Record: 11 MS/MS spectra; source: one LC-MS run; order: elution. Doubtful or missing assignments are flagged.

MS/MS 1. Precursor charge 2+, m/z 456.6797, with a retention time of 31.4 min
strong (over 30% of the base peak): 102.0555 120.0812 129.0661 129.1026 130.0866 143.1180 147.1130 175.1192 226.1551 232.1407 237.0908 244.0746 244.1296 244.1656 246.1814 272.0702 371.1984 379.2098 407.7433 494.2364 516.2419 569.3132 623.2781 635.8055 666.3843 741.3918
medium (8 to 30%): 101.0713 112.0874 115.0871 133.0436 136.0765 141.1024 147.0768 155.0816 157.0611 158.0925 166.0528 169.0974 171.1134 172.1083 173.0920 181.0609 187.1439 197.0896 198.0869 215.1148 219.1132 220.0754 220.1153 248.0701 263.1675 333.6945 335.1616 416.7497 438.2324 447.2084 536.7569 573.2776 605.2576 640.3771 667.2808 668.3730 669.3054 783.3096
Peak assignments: 102.0555 is a1; 112.0874 is immonium R-NH3; 120.0812 is immonium F; 133.0436 is immonium C(cam); 158.0925 is y1-NH3; 175.1192 is y1; 215.1148 is y2-NH3; 232.1407 is y2; 272.0702 is b2-H2O; 379.2098 is y3; 494.2364 is y4; 623.2781 is y5; 783.3096 is y6
ID: EC(+57.02)EDFGR (98%)
Modifications: carbamidomethylation on C2; Precursor error: +0.6 ppm; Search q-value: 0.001; Neutral mass: 911.345 Da

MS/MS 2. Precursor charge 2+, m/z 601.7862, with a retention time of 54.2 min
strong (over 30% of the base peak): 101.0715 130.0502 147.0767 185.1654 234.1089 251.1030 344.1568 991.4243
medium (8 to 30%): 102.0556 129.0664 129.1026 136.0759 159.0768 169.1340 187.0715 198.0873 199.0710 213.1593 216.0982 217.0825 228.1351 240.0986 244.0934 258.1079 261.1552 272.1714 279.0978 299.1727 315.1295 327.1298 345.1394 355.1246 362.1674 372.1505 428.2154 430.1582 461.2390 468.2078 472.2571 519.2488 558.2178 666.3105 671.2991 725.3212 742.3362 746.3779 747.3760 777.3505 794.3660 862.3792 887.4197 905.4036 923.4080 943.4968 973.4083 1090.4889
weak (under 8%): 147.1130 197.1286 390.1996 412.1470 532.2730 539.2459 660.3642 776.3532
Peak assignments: 101.0715 is immonium Q; 102.0556 is immonium E; 129.0664 is y1-H2O; 130.0502 is y1-NH3; 147.0767 is y1; 159.0768 is a2; 187.0715 is b2; 216.0982 is y2-H2O; 217.0825 is y2-NH3; 234.1089 is y2; 299.1727 is internal-AVQ; 315.1295 is b3; 344.1568 is y3-H2O; 345.1394 is y3-NH3; 362.1674 is y3; 372.1505 is internal-QDQ; 412.1470 is b4-H2O; 428.2154 is internal-DQLA; 430.1582 is b4; 461.2390 is y4; 532.2730 is y5; 558.2178 is b5; 671.2991 is b6; 742.3362 is b7
ID: GEQDQLAVQSQ (99%)
Modifications: none; Precursor error: +0.3 ppm; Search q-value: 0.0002; Neutral mass: 1201.558 Da

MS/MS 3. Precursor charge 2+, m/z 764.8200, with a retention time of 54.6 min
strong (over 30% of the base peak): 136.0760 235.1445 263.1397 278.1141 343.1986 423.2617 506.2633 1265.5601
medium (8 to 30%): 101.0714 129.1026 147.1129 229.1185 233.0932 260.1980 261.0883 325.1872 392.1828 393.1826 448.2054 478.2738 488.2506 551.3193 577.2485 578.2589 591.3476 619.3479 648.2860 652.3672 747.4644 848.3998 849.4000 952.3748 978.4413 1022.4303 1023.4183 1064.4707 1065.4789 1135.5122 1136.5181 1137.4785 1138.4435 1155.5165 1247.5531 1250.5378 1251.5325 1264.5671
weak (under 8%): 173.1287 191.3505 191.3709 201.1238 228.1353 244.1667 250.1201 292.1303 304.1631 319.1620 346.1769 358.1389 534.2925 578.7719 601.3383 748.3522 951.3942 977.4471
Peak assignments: 129.1026 is y1-H2O; 136.0760 is immonium Y; 147.1129 is y1; 250.1201 is a2; 261.0883 is b2-NH3; 278.1141 is b2; 952.3748 is y8; 1023.4183 is y9; 1138.4435 is y10; 1251.5325 is y11
ID: YNLDASEEEDTN(+0.98)K (75%)
Neutral mass: 1527.625 Da

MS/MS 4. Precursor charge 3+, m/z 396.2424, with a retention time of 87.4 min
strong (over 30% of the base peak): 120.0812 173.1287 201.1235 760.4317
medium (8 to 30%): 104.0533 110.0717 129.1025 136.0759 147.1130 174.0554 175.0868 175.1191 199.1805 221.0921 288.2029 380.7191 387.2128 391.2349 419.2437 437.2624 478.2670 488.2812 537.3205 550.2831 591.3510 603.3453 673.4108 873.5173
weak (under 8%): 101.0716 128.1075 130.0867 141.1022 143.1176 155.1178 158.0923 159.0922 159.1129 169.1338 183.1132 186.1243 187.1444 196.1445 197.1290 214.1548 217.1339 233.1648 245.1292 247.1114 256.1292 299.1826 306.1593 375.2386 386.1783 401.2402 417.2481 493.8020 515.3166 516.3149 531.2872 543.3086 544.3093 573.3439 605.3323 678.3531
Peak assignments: 101.0716 is immonium Q; 158.0923 is y1-NH3; 173.1287 is a2; 175.1191 is y1; 183.1132 is b2-H2O; 201.1235 is b2; 288.2029 is y2; 380.7191 is y6++; 401.2402 is internal-SLIS; 437.2624 is y7++; 493.8020 is y8++; 537.3205 is y9++; 760.4317 is y6; 873.5173 is y7
ID: ISLISK(+58.01)AQIR (70%)
Neutral mass: 1185.705 Da

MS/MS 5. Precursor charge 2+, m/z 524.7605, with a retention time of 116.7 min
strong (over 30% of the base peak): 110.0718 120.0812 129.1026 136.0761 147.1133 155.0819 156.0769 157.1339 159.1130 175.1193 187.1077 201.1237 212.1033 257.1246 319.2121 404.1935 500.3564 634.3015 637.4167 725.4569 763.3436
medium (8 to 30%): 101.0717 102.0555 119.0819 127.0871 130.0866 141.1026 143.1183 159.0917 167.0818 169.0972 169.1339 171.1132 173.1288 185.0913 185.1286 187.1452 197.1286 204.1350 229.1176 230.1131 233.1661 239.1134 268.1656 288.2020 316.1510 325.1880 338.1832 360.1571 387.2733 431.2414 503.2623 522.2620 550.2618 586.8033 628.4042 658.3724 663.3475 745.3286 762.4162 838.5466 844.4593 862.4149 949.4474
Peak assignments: 102.0555 is immonium E; 110.0718 is immonium H; 120.0812 is immonium F; 156.0769 is y1; 159.1130 is a2; 169.0972 is b2-H2O; 187.1077 is b2; 239.1134 is y2-H2O; 257.1246 is y2; 268.1656 is b3-H2O; 316.1510 is internal-SVE; 360.1571 is internal-VEM; 404.1935 is y3; 503.2623 is y4; 634.3015 is y5; 745.3286 is y6-H2O; 763.3436 is y6; 862.4149 is y7; 949.4474 is y8
ID: VSVEMVFTH (99%)
Modifications: none; Precursor error: +0.5 ppm; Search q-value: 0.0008; Source protein: Dolichyl-diphosphooligosaccharide--protein glycosyltransferase subunit 1 (A0A8V1AFT8); Protein's organism: Gallus gallus; Neutral mass: 1047.506 Da

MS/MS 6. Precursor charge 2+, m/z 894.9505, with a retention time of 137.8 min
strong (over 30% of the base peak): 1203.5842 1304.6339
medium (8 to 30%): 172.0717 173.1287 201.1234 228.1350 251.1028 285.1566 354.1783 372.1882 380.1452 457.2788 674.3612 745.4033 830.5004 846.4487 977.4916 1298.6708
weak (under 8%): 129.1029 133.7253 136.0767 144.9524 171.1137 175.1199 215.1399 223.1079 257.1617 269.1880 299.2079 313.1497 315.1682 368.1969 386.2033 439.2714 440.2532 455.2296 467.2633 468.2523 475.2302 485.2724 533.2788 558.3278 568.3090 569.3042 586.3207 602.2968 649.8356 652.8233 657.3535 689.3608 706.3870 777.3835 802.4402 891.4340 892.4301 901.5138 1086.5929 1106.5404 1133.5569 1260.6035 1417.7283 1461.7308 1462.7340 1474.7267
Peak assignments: 171.1137 is internal-GI; 172.0717 is internal-NG; 173.1287 is a2; 175.1199 is y1; 201.1234 is b2; 215.1399 is internal-IT; 228.1350 is internal-IN; 285.1566 is internal-ING; 315.1682 is b3; 354.1783 is b4-H2O; 372.1882 is b4; 386.2033 is internal-NGIT; 457.2788 is a5; 467.2633 is b5-H2O; 468.2523 is b5-NH3; 485.2724 is b5; 558.3278 is a6; 568.3090 is b6-H2O; 569.3042 is b6-NH3; 586.3207 is b6; 602.2968 is y11++; 652.8233 is y12++; 674.3612 is y6; 745.4033 is y7; 846.4487 is y8; 977.4916 is y9; 1106.5404 is y10; 1203.5842 is y11; 1304.6339 is y12; 1417.7283 is y13; 1474.7267 is y14
ID: SINGITPEMTAPTGPFR (99%)
Modifications: none; Precursor error: -0.7 ppm; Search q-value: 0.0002; Neutral mass: 1787.886 Da

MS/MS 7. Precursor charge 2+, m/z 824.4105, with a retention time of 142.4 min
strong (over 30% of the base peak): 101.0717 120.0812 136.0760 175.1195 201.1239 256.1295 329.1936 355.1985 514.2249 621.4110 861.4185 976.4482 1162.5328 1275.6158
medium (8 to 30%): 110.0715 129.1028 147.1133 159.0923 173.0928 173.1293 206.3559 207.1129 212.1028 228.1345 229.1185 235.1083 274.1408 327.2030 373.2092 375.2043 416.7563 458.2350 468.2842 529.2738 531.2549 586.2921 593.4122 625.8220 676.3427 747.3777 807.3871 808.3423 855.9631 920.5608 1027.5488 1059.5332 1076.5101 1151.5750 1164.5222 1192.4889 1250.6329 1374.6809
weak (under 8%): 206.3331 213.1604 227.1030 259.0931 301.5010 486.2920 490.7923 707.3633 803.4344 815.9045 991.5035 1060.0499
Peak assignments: 120.0812 is immonium F; 159.0923 is immonium W; 173.0928 is b2; 173.1293 is internal-TV-CO; 175.1195 is y1; 201.1239 is internal-TV; 213.1604 is internal-VL; 227.1030 is internal-EP; 256.1295 is b3-H2O; 274.1408 is b3; 329.1936 is y3; 355.1985 is b4-H2O; 373.2092 is b4; 458.2350 is y4; 468.2842 is b5-H2O; 486.2920 is b5; 529.2738 is y5; 676.3427 is y6; 747.3777 is y7; 815.9045 is p-NH3++; 861.4185 is y8; 976.4482 is y9; 1162.5328 is y10; 1275.6158 is y11; 1374.6809 is y12
ID: TATVLWDNAFAEPGR (99%)
Modifications: none; Precursor error: +0.7 ppm; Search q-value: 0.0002; Neutral mass: 1646.806 Da

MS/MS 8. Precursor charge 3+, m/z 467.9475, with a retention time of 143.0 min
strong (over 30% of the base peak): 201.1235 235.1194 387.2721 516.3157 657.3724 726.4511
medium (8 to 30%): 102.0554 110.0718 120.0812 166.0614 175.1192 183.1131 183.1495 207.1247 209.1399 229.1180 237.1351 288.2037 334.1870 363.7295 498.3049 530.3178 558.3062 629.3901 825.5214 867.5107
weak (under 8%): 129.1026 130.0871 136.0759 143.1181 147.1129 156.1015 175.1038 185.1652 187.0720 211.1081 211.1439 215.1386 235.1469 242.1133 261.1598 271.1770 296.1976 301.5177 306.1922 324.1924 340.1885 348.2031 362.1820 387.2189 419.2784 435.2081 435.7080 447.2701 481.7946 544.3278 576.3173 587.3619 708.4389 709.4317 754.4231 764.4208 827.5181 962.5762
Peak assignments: 102.0554 is a1; 110.0718 is immonium H; 175.1192 is y1; 183.1495 is internal-LP-CO; 201.1235 is a2; 207.1247 is internal-PH-CO; 209.1399 is internal-HV-CO; 211.1081 is b2-H2O; 211.1439 is internal-LP; 229.1180 is b2; 235.1194 is internal-PH; 237.1351 is internal-HV; 271.1770 is y2-NH3; 288.2037 is y2; 324.1924 is b3-H2O; 334.1870 is internal-PHV; 340.1885 is internal-PLE; 348.2031 is internal-LPH; 363.7295 is y6++; 387.2721 is y3; 447.2701 is internal-VLPH; 481.7946 is y8++; 498.3049 is y4-H2O; 516.3157 is y4; 530.3178 is y9++; 544.3278 is internal-PHVPL; 558.3062 is b5-H2O; 576.3173 is b5; 657.3724 is b6-H2O; 708.4389 is y6-H2O; 709.4317 is y6-NH3; 726.4511 is y6; 754.4231 is b7-H2O; 825.5214 is y7; 867.5107 is b8-H2O; 962.5762 is y8
ID: EVLPHVPLEVIR with an M+1 precursor (99%)
Modifications: none; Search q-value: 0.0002; Source protein: Lipid droplet-regulating VLDL assembly factor AUP1 (AUP1, A0A8V0XN95); Protein's organism: Gallus gallus; Neutral mass: 1400.821 Da (M+1 peak)

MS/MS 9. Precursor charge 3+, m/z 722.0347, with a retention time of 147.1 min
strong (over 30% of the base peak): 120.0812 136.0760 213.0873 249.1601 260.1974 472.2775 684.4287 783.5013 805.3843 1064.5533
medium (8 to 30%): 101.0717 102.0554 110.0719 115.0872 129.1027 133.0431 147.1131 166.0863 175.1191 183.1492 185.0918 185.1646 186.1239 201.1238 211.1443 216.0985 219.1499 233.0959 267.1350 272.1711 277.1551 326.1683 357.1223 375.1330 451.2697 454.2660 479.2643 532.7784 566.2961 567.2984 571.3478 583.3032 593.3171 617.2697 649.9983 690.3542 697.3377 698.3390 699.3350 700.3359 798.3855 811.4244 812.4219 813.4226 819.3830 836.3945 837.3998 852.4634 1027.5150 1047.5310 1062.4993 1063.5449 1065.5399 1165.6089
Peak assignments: 102.0554 is immonium E; 110.0719 is immonium H; 120.0812 is immonium F; 129.1027 is y1-H2O; 133.0431 is immonium C(cam); 147.1131 is y1; 185.1646 is a2; 260.1974 is y2; 451.2697 is a4; 454.2660 is y4-H2O; 472.2775 is y4; 479.2643 is b4; 571.3478 is y5; 617.2697 is b11++; 684.4287 is y6; 690.3542 is b6; 783.5013 is y7; 805.3843 is b7; 837.3998 is b15-H2O++
ID: IVHENPDPC(+57.02)NGFVLVPDLK with an M+1 precursor (98%)
Modifications: carbamidomethylation on C9; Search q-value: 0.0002; Source protein: m7GpppX diphosphatase (DCPS, A0A8V0ZXK0); Protein's organism: Gallus gallus; Neutral mass: 2163.082 Da (M+1 peak)

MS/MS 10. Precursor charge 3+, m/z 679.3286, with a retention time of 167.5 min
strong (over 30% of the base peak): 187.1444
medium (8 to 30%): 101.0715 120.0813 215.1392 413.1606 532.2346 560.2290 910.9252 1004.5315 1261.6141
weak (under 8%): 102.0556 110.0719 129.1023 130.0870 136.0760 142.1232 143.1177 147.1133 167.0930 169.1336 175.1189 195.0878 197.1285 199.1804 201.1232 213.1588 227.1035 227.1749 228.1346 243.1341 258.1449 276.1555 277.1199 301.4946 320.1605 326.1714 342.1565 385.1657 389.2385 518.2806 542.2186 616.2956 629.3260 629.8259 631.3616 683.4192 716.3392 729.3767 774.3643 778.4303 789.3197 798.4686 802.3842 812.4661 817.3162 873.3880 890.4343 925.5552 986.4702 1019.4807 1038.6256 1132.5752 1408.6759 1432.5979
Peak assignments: 102.0556 is immonium E; 110.0719 is immonium H; 120.0813 is immonium F; 129.1023 is y1-H2O; 130.0870 is y1-NH3; 147.1133 is y1; 167.0930 is internal-GH-CO; 187.1444 is a2; 195.0878 is internal-GH; 197.1285 is b2-H2O; 201.1232 is internal-IS; 215.1392 is b2; 227.1035 is internal-PE; 243.1341 is internal-LE; 258.1449 is y2-H2O; 276.1555 is y2; 277.1199 is internal-EF; 342.1565 is internal-GHF; 389.2385 is y3; 413.1606 is internal-SMGH; 518.2806 is y4; 542.2186 is internal-HFPC(+57.02); 616.2956 is internal-PEFLE; 631.3616 is y5; 774.3643 is b7; 778.4303 is y6; 890.4343 is y7-NH3; 910.9252 is y15++; 1004.5315 is y8; 1261.6141 is y10; 1408.6759 is y11
ID: TISMGHFPC(+57.02)PEFLEIEK with an M+1 precursor (99%)
Modifications: carbamidomethylation on C9; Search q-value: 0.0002; Source protein: Rho GTPase-activating protein 12 (ARHGAP12, A0A8V0XT34); Protein's organism: Gallus gallus; Neutral mass: 2034.964 Da (M+1 peak)

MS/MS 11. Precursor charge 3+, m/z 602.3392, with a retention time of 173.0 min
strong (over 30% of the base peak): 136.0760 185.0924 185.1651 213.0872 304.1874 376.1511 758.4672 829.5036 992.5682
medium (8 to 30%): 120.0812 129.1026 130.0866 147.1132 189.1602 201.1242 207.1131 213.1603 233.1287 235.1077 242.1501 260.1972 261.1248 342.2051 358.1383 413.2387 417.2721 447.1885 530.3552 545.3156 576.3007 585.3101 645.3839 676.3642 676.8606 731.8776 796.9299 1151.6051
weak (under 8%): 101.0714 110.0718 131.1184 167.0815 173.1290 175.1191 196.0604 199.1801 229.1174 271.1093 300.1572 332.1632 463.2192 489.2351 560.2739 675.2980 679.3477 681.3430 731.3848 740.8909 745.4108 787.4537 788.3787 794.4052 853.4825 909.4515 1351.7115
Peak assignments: 101.0714 is immonium Q; 129.1026 is y1-H2O; 130.0866 is y1-NH3; 136.0760 is immonium Y; 147.1132 is y1; 185.1651 is a2; 213.1603 is b2; 260.1972 is y2; 576.3007 is y9++; 676.3642 is y11++; 676.8606 is y11++ iso1; 681.3430 is y5; 731.3848 is y12-H2O++; 731.8776 is y12-NH3++; 796.9299 is y13++; 853.4825 is y14++; 909.4515 is y7; 1151.6051 is y9; 1351.7115 is y11
ID: VLLQSLGK(+57.02)DLYEELK (75%)
Neutral mass: 1803.996 Da

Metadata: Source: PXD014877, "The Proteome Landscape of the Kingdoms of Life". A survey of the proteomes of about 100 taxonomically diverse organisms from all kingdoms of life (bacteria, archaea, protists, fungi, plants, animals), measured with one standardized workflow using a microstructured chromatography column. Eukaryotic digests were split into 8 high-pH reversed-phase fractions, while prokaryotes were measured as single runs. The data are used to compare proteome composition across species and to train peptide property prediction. Recorded for this sample: organism: Gallus gallus; fraction: high-pH fraction 7. Proteolysis was carried out with trypsin. Mass spectrometer: Q Exactive. Fragmentation method: HCD.